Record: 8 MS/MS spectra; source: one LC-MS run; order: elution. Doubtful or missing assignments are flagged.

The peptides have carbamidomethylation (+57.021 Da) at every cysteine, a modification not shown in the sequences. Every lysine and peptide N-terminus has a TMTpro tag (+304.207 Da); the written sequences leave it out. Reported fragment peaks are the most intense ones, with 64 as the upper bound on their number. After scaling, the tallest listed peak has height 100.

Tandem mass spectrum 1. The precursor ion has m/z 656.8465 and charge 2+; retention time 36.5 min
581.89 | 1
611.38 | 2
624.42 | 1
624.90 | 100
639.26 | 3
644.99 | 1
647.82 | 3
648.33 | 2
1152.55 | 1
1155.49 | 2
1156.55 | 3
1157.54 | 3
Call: AM(+15.99)EQLSASR (tentative)
Fragment ions:
581.89 | 1 (?)
611.38 | 2 (?)
624.42 | 1 (?)
624.90 | 100 (?)
639.26 | 3 (?)
644.99 | 1 (?)
647.82 | 3 (precursor-H2O++)
648.33 | 2 (?)
1152.55 | 1 (?)
1155.49 | 2 (?)
1156.55 | 3 (?)
1157.54 | 3 (?)

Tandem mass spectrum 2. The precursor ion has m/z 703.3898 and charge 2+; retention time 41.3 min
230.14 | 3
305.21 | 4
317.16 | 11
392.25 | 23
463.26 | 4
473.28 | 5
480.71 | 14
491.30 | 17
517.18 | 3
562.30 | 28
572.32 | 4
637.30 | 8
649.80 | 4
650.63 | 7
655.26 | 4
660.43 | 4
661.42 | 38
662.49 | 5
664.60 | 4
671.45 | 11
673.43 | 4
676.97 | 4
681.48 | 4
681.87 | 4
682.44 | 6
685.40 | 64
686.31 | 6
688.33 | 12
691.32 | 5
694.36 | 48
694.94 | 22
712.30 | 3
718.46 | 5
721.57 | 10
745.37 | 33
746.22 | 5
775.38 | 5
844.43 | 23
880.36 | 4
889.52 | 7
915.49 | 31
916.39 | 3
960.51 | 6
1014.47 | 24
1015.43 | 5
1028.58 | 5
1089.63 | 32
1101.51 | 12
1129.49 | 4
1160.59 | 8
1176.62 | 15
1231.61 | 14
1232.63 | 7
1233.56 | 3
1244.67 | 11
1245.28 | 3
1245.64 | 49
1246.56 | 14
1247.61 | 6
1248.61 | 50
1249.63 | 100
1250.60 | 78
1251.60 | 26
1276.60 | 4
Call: SVAVGGNAEAAR (firm)
Calculated mass: 1404.7646 Da; From protein: ABC transporter integral membrane protein (KY5_6927, A0A291QKH0); Taxon: Streptomyces formicae
Fragment ions:
230.14 | 3 (?)
305.21 | 4 (?)
317.16 | 11 (y3)
392.25 | 23 (b1)
463.26 | 4 (a2)
473.28 | 5 (b2-H2O)
480.71 | 14 (?)
491.30 | 17 (b2)
517.18 | 3 (y5)
562.30 | 28 (b3)
572.32 | 4 (?)
637.30 | 8 (?)
649.80 | 4 (?)
650.63 | 7 (?)
655.26 | 4 (?)
660.43 | 4 (?)
661.42 | 38 (b4)
662.49 | 5 (b4 13C)
664.60 | 4 (?)
671.45 | 11 (?)
673.43 | 4 (?)
676.97 | 4 (?)
681.48 | 4 (?)
681.87 | 4 (?)
682.44 | 6 (?)
685.40 | 64 (?)
686.31 | 6 (?)
688.33 | 12 (y7)
691.32 | 5 (?)
694.36 | 48 (precursor-H2O++)
694.94 | 22 (?)
712.30 | 3 (?)
718.46 | 5 (b5)
721.57 | 10 (?)
745.37 | 33 (y8)
746.22 | 5 (y8 13C)
775.38 | 5 (b6)
844.43 | 23 (y9)
880.36 | 4 (?)
889.52 | 7 (b7)
915.49 | 31 (y10)
916.39 | 3 (y10 13C)
960.51 | 6 (b8)
1014.47 | 24 (y11)
1015.43 | 5 (y11 13C)
1028.58 | 5 (?)
1089.63 | 32 (b9)
1101.51 | 12 (?)
1129.49 | 4 (?)
1160.59 | 8 (b10)
1176.62 | 15 (?)
1231.61 | 14 (b11)
1232.63 | 7 (b11 13C)
1233.56 | 3 (?)
1244.67 | 11 (?)
1245.28 | 3 (?)
1245.64 | 49 (?)
1246.56 | 14 (?)
1247.61 | 6 (?)
1248.61 | 50 (?)
1249.63 | 100 (?)
1250.60 | 78 (?)
1251.60 | 26 (?)
1276.60 | 4 (?)

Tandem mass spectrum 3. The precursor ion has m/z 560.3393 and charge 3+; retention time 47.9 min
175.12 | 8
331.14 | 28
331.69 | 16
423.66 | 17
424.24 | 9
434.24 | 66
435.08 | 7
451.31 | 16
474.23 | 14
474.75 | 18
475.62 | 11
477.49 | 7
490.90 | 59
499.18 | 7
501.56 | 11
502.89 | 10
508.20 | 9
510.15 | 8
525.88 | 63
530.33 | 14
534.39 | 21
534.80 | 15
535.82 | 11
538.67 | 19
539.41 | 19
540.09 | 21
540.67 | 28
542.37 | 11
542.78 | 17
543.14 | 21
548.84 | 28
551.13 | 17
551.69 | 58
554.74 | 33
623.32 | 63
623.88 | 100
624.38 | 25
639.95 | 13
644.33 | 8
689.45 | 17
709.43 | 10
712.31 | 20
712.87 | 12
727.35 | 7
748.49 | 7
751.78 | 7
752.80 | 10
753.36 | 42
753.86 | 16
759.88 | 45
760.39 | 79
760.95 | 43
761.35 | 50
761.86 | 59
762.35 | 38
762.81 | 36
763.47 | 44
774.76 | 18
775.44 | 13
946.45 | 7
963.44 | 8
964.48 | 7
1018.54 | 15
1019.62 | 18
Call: EARPVILGHVQR (good)
Calculated mass: 1677.9963 Da; From protein: ATP-dependent 6-phosphofructokinase (pfkA, A0A291Q1J8); Taxon: Streptomyces formicae
Fragment ions:
175.12 | 8 (y1)
331.14 | 28 (b3++)
331.69 | 16 (?)
423.66 | 17 (?)
424.24 | 9 (?)
434.24 | 66 (b1)
435.08 | 7 (b1 13C)
451.31 | 16 (?)
474.23 | 14 (?)
474.75 | 18 (?)
475.62 | 11 (?)
477.49 | 7 (?)
490.90 | 59 (?)
499.18 | 7 (?)
501.56 | 11 (?)
502.89 | 10 (?)
508.20 | 9 (?)
510.15 | 8 (y9++)
525.88 | 63 (?)
530.33 | 14 (?)
534.39 | 21 (?)
534.80 | 15 (?)
535.82 | 11 (?)
538.67 | 19 (?)
539.41 | 19 (y4)
540.09 | 21 (?)
540.67 | 28 (?)
542.37 | 11 (?)
542.78 | 17 (b7++)
543.14 | 21 (?)
548.84 | 28 (?)
551.13 | 17 (?)
551.69 | 58 (?)
554.74 | 33 (precursor-H2O+++)
623.32 | 63 (y11++)
623.88 | 100 (?)
624.38 | 25 (?)
639.95 | 13 (?)
644.33 | 8 (b3-NH3)
689.45 | 17 (?)
709.43 | 10 (y6)
712.31 | 20 (?)
712.87 | 12 (?)
727.35 | 7 (?)
748.49 | 7 (?)
751.78 | 7 (?)
752.80 | 10 (?)
753.36 | 42 (b11++)
753.86 | 16 (?)
759.88 | 45 (?)
760.39 | 79 (?)
760.95 | 43 (?)
761.35 | 50 (?)
761.86 | 59 (?)
762.35 | 38 (?)
762.81 | 36 (?)
763.47 | 44 (?)
774.76 | 18 (?)
775.44 | 13 (?)
946.45 | 7 (?)
963.44 | 8 (?)
964.48 | 7 (?)
1018.54 | 15 (y9)
1019.62 | 18 (?)

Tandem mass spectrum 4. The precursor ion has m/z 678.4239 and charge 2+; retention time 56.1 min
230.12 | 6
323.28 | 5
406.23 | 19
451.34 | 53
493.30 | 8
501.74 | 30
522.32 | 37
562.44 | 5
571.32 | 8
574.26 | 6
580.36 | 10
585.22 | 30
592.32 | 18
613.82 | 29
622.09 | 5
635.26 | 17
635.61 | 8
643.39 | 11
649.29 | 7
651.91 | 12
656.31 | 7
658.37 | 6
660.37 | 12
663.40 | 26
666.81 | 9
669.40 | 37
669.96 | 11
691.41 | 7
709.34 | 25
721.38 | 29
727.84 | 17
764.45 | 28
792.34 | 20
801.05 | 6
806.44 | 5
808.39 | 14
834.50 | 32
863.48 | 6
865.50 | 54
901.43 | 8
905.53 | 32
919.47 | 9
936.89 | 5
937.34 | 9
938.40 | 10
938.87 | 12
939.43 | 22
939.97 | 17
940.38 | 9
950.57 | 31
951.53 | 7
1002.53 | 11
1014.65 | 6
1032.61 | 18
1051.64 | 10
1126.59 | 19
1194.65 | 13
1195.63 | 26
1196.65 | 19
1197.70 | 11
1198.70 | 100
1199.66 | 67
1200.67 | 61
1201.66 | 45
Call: TSVEIAK (firm)
Calculated mass: 1354.8317 Da; From protein: Putative LuxAB-like protein (Oxygenase) (KY5_2964c, A0A291Q8M7); Taxon: Streptomyces formicae
Fragment ions:
230.12 | 6 (?)
323.28 | 5 (?)
406.23 | 19 (b1)
451.34 | 53 (y1)
493.30 | 8 (b2)
501.74 | 30 (?)
522.32 | 37 (y2)
562.44 | 5 (?)
571.32 | 8 (?)
574.26 | 6 (b3-H2O)
580.36 | 10 (?)
585.22 | 30 (?)
592.32 | 18 (b3)
613.82 | 29 (?)
622.09 | 5 (?)
635.26 | 17 (?)
635.61 | 8 (?)
643.39 | 11 (?)
649.29 | 7 (?)
651.91 | 12 (?)
656.31 | 7 (?)
658.37 | 6 (?)
660.37 | 12 (?)
663.40 | 26 (?)
666.81 | 9 (?)
669.40 | 37 (precursor-H2O++)
669.96 | 11 (?)
691.41 | 7 (?)
709.34 | 25 (?)
721.38 | 29 (b4)
727.84 | 17 (?)
764.45 | 28 (y4)
792.34 | 20 (?)
801.05 | 6 (?)
806.44 | 5 (a5)
808.39 | 14 (?)
834.50 | 32 (b5)
863.48 | 6 (y5)
865.50 | 54 (?)
901.43 | 8 (?)
905.53 | 32 (b6)
919.47 | 9 (?)
936.89 | 5 (?)
937.34 | 9 (?)
938.40 | 10 (?)
938.87 | 12 (?)
939.43 | 22 (?)
939.97 | 17 (?)
940.38 | 9 (?)
950.57 | 31 (y6)
951.53 | 7 (y6 13C)
1002.53 | 11 (?)
1014.65 | 6 (?)
1032.61 | 18 (?)
1051.64 | 10 (?)
1126.59 | 19 (?)
1194.65 | 13 (?)
1195.63 | 26 (?)
1196.65 | 19 (?)
1197.70 | 11 (?)
1198.70 | 100 (?)
1199.66 | 67 (?)
1200.67 | 61 (?)
1201.66 | 45 (?)

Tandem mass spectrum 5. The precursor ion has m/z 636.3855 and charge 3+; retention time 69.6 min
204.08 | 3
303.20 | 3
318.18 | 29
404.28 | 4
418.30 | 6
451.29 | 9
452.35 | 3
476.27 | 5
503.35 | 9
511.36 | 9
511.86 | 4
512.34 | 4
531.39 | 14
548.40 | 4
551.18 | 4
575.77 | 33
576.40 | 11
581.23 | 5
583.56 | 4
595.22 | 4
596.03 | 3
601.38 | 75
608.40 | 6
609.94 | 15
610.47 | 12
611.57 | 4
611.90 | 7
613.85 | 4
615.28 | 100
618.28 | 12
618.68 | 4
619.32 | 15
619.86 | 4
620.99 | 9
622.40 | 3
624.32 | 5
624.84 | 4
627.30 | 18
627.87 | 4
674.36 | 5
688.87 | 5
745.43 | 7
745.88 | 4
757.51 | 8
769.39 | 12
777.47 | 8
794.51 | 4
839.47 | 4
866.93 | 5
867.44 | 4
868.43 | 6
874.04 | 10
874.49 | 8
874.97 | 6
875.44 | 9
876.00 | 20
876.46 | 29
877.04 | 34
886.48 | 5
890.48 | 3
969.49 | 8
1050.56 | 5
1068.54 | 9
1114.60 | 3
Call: IIPEEQVPVRPIGR (good)
Calculated mass: 1906.1325 Da; From protein: Catalase (KY5_6861c, A0A291QJH6); Taxon: Streptomyces formicae
Fragment ions:
204.08 | 3 (?)
303.20 | 3 (?)
318.18 | 29 (?)
404.28 | 4 (?)
418.30 | 6 (b1)
451.29 | 9 (?)
452.35 | 3 (?)
476.27 | 5 (?)
503.35 | 9 (a2)
511.36 | 9 (y9++)
511.86 | 4 (?)
512.34 | 4 (?)
531.39 | 14 (b2)
548.40 | 4 (?)
551.18 | 4 (?)
575.77 | 33 (y10++)
576.40 | 11 (?)
581.23 | 5 (?)
583.56 | 4 (?)
595.22 | 4 (?)
596.03 | 3 (?)
601.38 | 75 (?)
608.40 | 6 (?)
609.94 | 15 (?)
610.47 | 12 (b3-H2O)
611.57 | 4 (b3-H2O 13C)
611.90 | 7 (?)
613.85 | 4 (?)
615.28 | 100 (?)
618.28 | 12 (?)
618.68 | 4 (?)
619.32 | 15 (?)
619.86 | 4 (?)
620.99 | 9 (?)
622.40 | 3 (?)
624.32 | 5 (?)
624.84 | 4 (?)
627.30 | 18 (?)
627.87 | 4 (?)
674.36 | 5 (?)
688.87 | 5 (y12++)
745.43 | 7 (y13++)
745.88 | 4 (?)
757.51 | 8 (b4)
769.39 | 12 (?)
777.47 | 8 (?)
794.51 | 4 (y7)
839.47 | 4 (?)
866.93 | 5 (?)
867.44 | 4 (?)
868.43 | 6 (b5-H2O)
874.04 | 10 (?)
874.49 | 8 (?)
874.97 | 6 (?)
875.44 | 9 (?)
876.00 | 20 (?)
876.46 | 29 (y8-NH3)
877.04 | 34 (?)
886.48 | 5 (b5)
890.48 | 3 (?)
969.49 | 8 (?)
1050.56 | 5 (?)
1068.54 | 9 (?)
1114.60 | 3 (?)

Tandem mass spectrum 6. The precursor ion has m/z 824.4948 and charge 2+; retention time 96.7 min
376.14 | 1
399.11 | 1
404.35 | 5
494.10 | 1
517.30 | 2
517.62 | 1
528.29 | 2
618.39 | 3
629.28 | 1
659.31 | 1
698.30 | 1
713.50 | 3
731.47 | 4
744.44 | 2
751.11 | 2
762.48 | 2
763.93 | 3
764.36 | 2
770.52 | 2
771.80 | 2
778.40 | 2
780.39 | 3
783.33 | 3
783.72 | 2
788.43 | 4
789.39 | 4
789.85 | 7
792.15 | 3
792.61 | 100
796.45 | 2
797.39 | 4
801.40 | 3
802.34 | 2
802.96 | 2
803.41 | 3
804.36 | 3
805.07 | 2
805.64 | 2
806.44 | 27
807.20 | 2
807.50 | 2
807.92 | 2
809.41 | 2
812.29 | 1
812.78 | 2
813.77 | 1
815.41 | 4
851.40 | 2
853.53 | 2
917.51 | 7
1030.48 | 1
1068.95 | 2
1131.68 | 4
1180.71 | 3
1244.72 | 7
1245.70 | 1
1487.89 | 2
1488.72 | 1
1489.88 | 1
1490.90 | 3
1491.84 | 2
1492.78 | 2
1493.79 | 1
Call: VLTIPNILSM(+15.99)AR (good)
Calculated mass: 1646.9714 Da
Fragment ions:
376.14 | 1 (?)
399.11 | 1 (?)
404.35 | 5 (b1)
494.10 | 1 (?)
517.30 | 2 (?)
517.62 | 1 (?)
528.29 | 2 (?)
618.39 | 3 (b3)
629.28 | 1 (?)
659.31 | 1 (?)
698.30 | 1 (?)
713.50 | 3 (b4-H2O)
731.47 | 4 (b4)
744.44 | 2 (?)
751.11 | 2 (?)
762.48 | 2 (?)
763.93 | 3 (?)
764.36 | 2 (?)
770.52 | 2 (?)
771.80 | 2 (?)
778.40 | 2 (?)
780.39 | 3 (?)
783.33 | 3 (?)
783.72 | 2 (?)
788.43 | 4 (?)
789.39 | 4 (?)
789.85 | 7 (?)
792.15 | 3 (?)
792.61 | 100 (?)
796.45 | 2 (?)
797.39 | 4 (?)
801.40 | 3 (?)
802.34 | 2 (?)
802.96 | 2 (?)
803.41 | 3 (y7-NH3)
804.36 | 3 (?)
805.07 | 2 (?)
805.64 | 2 (?)
806.44 | 27 (?)
807.20 | 2 (?)
807.50 | 2 (?)
807.92 | 2 (?)
809.41 | 2 (?)
812.29 | 1 (?)
812.78 | 2 (?)
813.77 | 1 (?)
815.41 | 4 (precursor-H2O++)
851.40 | 2 (?)
853.53 | 2 (?)
917.51 | 7 (y8)
1030.48 | 1 (?)
1068.95 | 2 (?)
1131.68 | 4 (y10)
1180.71 | 3 (?)
1244.72 | 7 (y11)
1245.70 | 1 (y11 13C)
1487.89 | 2 (?)
1488.72 | 1 (?)
1489.88 | 1 (?)
1490.90 | 3 (?)
1491.84 | 2 (?)
1492.78 | 2 (?)
1493.79 | 1 (?)

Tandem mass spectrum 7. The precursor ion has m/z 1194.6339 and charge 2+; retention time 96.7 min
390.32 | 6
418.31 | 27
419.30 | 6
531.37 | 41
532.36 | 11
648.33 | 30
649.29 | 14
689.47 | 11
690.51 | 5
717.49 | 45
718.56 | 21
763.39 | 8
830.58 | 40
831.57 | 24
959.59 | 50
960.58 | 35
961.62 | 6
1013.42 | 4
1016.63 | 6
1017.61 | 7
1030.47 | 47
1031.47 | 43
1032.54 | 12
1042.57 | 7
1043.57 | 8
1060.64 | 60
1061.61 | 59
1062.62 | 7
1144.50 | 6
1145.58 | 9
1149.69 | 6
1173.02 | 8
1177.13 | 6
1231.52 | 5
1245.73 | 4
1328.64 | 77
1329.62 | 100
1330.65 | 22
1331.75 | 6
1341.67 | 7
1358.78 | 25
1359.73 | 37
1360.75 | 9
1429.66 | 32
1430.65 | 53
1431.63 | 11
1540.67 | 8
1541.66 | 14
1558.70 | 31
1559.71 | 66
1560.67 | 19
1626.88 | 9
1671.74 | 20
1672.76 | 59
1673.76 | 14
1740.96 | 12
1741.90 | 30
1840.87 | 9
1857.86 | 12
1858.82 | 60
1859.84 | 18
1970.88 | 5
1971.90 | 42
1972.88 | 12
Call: LLWIETPSNPGLDVCDVR (firm)
Calculated mass: 2387.2480 Da
Fragment ions:
390.32 | 6 (a1)
418.31 | 27 (b1)
419.30 | 6 (b1 13C)
531.37 | 41 (b2)
532.36 | 11 (b2 13C)
648.33 | 30 (y5)
649.29 | 14 (y5 13C)
689.47 | 11 (a3)
690.51 | 5 (?)
717.49 | 45 (b3)
718.56 | 21 (b3 13C)
763.39 | 8 (y6)
830.58 | 40 (b4)
831.57 | 24 (b4 13C)
959.59 | 50 (b5)
960.58 | 35 (b5 13C)
961.62 | 6 (?)
1013.42 | 4 (y9-NH3)
1016.63 | 6 (?)
1017.61 | 7 (?)
1030.47 | 47 (y9)
1031.47 | 43 (?)
1032.54 | 12 (?)
1042.57 | 7 (b6-H2O)
1043.57 | 8 (b6-NH3)
1060.64 | 60 (b6)
1061.61 | 59 (?)
1062.62 | 7 (?)
1144.50 | 6 (y10)
1145.58 | 9 (?)
1149.69 | 6 (?)
1173.02 | 8 (?)
1177.13 | 6 (?)
1231.52 | 5 (y11)
1245.73 | 4 (?)
1328.64 | 77 (y12)
1329.62 | 100 (?)
1330.65 | 22 (?)
1331.75 | 6 (?)
1341.67 | 7 (b9-NH3)
1358.78 | 25 (b9)
1359.73 | 37 (?)
1360.75 | 9 (?)
1429.66 | 32 (y13)
1430.65 | 53 (?)
1431.63 | 11 (?)
1540.67 | 8 (y14-H2O)
1541.66 | 14 (y14-NH3)
1558.70 | 31 (y14)
1559.71 | 66 (?)
1560.67 | 19 (?)
1626.88 | 9 (?)
1671.74 | 20 (y15)
1672.76 | 59 (?)
1673.76 | 14 (?)
1740.96 | 12 (b13)
1741.90 | 30 (?)
1840.87 | 9 (y16-NH3)
1857.86 | 12 (y16)
1858.82 | 60 (?)
1859.84 | 18 (?)
1970.88 | 5 (y17)
1971.90 | 42 (?)
1972.88 | 12 (?)

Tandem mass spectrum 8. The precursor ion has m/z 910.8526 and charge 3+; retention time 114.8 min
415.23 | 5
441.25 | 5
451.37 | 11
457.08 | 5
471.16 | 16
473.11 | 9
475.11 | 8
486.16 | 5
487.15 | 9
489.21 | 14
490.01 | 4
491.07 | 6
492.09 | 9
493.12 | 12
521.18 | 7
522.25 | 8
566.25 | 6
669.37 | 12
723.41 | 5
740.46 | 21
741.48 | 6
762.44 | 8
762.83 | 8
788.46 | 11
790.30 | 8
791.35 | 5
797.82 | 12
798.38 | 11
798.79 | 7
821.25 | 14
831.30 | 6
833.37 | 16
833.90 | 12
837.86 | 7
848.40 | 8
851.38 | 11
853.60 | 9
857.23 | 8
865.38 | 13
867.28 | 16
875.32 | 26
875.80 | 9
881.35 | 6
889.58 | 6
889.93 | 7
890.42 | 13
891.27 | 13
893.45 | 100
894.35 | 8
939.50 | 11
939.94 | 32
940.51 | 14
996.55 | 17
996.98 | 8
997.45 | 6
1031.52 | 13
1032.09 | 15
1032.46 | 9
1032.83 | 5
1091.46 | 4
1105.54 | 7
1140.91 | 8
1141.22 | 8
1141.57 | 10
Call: GVFDQPIAEYVAALVLAM(+15.99)AK (good)
Calculated mass: 2729.5323 Da; From protein: D-3-phosphoglycerate dehydrogenase (KY5_2969, A0A291Q918); Taxon: Streptomyces formicae
Fragment ions:
415.23 | 5 (?)
441.25 | 5 (?)
451.37 | 11 (y1)
457.08 | 5 (?)
471.16 | 16 (?)
473.11 | 9 (?)
475.11 | 8 (?)
486.16 | 5 (?)
487.15 | 9 (?)
489.21 | 14 (?)
490.01 | 4 (?)
491.07 | 6 (?)
492.09 | 9 (?)
493.12 | 12 (?)
521.18 | 7 (?)
522.25 | 8 (y2)
566.25 | 6 (?)
669.37 | 12 (y3)
723.41 | 5 (?)
740.46 | 21 (y4)
741.48 | 6 (y4 13C)
762.44 | 8 (?)
762.83 | 8 (b11++)
788.46 | 11 (?)
790.30 | 8 (?)
791.35 | 5 (?)
797.82 | 12 (b12++)
798.38 | 11 (?)
798.79 | 7 (?)
821.25 | 14 (?)
831.30 | 6 (?)
833.37 | 16 (b13++ or b5-H2O)
833.90 | 12 (?)
837.86 | 7 (?)
848.40 | 8 (?)
851.38 | 11 (b5)
853.60 | 9 (y5)
857.23 | 8 (?)
865.38 | 13 (?)
867.28 | 16 (?)
875.32 | 26 (?)
875.80 | 9 (?)
881.35 | 6 (?)
889.58 | 6 (?)
889.93 | 7 (?)
890.42 | 13 (b14++)
891.27 | 13 (?)
893.45 | 100 (?)
894.35 | 8 (?)
939.50 | 11 (?)
939.94 | 32 (b15++)
940.51 | 14 (y15++)
996.55 | 17 (?)
996.98 | 8 (?)
997.45 | 6 (?)
1031.52 | 13 (b17++)
1032.09 | 15 (?)
1032.46 | 9 (?)
1032.83 | 5 (?)
1091.46 | 4 (?)
1105.54 | 7 (?)
1140.91 | 8 (b19++)
1141.22 | 8 (?)
1141.57 | 10 (?)

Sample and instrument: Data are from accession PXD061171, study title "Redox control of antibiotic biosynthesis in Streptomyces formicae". This sample is of Streptomyces formicae origin. Biomass from SFM agar (5 days, cellophane) lysed in SDS, chloroform/methanol precipitation, trypsin digestion in SDC, TMT16plex labelling, pooled, high-pH reversed-phase fractionation, LC-MS/MS on Orbitrap Eclipse. Sample conditions: material: whole-cell biomass; medium: SFM agar; time: 5 days growth. enzyme=trypsin. Note that the data were acquired on Orbitrap Eclipse with CID fragmentation. Fragments were measured at unit resolution, so match them within 0.5 m/z.